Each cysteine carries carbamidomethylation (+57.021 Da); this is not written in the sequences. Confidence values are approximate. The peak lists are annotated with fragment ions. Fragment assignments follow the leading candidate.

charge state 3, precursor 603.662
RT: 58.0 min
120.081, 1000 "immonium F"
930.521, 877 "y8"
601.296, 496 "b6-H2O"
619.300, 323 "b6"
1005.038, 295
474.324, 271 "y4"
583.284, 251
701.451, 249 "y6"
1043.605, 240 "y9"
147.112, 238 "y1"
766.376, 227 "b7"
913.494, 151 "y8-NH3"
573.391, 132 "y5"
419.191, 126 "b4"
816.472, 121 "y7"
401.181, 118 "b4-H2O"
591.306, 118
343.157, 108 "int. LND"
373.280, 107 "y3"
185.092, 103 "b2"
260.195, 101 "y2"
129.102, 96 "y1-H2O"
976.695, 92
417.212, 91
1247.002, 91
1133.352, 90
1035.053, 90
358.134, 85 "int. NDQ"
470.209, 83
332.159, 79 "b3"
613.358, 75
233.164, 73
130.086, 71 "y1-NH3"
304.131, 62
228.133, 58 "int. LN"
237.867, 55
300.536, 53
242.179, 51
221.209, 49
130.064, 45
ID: PSFSSLFLNDQVTLLK (0.99)
Modified residues: none
Elemental formula: C84H133N19O25
Cleavages seen: 13 of 15
Order not fixed by the main ion series: P1-S2, S5-L6

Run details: Biological source: Homo sapiens. Fragmentation mode: HCD.